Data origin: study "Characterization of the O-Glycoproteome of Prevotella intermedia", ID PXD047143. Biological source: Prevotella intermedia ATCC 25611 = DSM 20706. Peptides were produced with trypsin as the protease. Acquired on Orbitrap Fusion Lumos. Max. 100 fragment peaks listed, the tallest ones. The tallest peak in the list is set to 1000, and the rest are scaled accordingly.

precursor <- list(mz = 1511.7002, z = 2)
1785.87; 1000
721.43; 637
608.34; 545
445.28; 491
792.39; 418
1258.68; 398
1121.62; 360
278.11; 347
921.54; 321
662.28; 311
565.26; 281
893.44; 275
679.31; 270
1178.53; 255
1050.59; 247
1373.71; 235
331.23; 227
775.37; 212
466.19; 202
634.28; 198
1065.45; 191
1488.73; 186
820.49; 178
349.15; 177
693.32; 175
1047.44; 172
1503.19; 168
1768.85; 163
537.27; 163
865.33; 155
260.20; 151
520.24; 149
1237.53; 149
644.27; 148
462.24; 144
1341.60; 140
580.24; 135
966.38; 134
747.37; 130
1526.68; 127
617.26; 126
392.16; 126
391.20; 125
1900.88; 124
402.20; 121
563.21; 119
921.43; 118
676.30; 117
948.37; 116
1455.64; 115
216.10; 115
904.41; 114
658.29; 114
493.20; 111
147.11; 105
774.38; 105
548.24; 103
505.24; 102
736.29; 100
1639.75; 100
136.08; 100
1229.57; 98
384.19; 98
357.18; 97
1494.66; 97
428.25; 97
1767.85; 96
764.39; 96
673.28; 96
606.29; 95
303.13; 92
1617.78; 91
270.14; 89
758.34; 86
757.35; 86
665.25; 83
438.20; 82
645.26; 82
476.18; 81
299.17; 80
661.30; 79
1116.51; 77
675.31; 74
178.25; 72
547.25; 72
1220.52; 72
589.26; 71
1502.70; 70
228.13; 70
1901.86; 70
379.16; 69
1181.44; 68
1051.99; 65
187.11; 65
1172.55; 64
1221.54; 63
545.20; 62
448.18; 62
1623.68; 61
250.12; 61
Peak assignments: immonium Y at 136.08; y1 at 147.11; b2 at 187.11; internal TN at 216.10; internal NI at 228.13; internal NY-CO at 250.12; y2 at 260.20; b3-H2O at 270.14; internal NY at 278.11; internal NAL at 299.17; internal STN at 303.13; y3 at 331.23; internal YNA at 349.15; internal NIE at 357.18; internal TNY at 379.16; b4-H2O at 384.19; internal YNI at 391.20; internal NYN at 392.16; b4 at 402.20; y4-NH3 at 428.25; y4 at 445.28; internal LYNA at 462.24; internal STNY at 466.19; internal TNYN at 493.20; internal NYNI at 505.24; internal YNIE at 520.24; a5 at 537.27; b5-H2O at 547.25; b5-NH3 at 548.24; b5 at 565.26; y5 at 608.34; b6-H2O at 661.30; b6-NH3 at 662.28; internal PAEDDH at 665.25; b6 at 679.31; y6 at 721.43; a7 at 764.39; b7-H2O at 774.38; b7-NH3 at 775.37; b7 at 792.39; y7 at 820.49; y16++ at 893.44; b8-NH3 at 904.41; b8 at 921.43; y8 at 921.54; y9 at 1050.59; y10 at 1121.62; y21++ at 1172.55; b11-NH3 at 1220.52; y22++ at 1229.57; b11 at 1237.53; y11 at 1258.68; y12 at 1373.71; y13 at 1488.73; prec-H2O++ at 1502.70; prec-NH3++ at 1503.19; y14 at 1617.78; y16-H2O at 1767.85; y16-NH3 at 1768.85; y16 at 1785.87; y17 at 1900.88
Peptide call: VSTNYNIESNDPAEDDHAETVLYNALK
Match probability: 0.99
Molecular formula: C129H196N34O50
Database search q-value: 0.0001
Neutral mass: 3021.386 Da